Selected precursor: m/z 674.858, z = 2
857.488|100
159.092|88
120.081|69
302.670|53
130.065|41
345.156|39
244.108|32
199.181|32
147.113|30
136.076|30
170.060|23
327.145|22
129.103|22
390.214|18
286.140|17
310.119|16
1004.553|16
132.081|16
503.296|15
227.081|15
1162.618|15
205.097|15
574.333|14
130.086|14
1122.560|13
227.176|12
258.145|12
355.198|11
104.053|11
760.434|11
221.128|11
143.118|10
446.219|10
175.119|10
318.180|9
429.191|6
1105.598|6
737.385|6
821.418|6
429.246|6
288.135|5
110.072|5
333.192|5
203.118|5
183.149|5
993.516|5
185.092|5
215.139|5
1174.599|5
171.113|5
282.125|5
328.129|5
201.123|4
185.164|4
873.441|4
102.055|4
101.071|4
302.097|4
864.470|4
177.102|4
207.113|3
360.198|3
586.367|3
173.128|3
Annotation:
147.113: y1
333.192: y2
390.214: y3
503.296: y4
574.333: y5
760.434: y7
857.488: y8
429.246: y8²⁺
1004.553: y9
1105.598: y10
1162.618: y11
244.108: b2
345.156: b3
129.103: y1-H2O
130.086: y1-NH3
327.145: b3-H2O
143.118: internal VA-CO
171.113: internal VA
185.092: internal PS
258.145: internal SVA
355.198: internal PSVA
120.081: imm. F
159.092: imm. W
Possible sequences:
1) WGTFPSVALGWK | 99%
PTMs: none | Theoretical neutral mass: 1347.6976 Da | Bonds covered: 10 of 11 | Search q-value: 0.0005 | Residues whose order the peaks leave open: S6-V7

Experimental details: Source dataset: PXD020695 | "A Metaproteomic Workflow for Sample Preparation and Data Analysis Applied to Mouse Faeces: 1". Recorded for this sample: organism: mouse gut metagenome; material: faeces. Proteolytic enzyme: trypsin. Instrument = Q Exactive HF; fragmentation = HCD.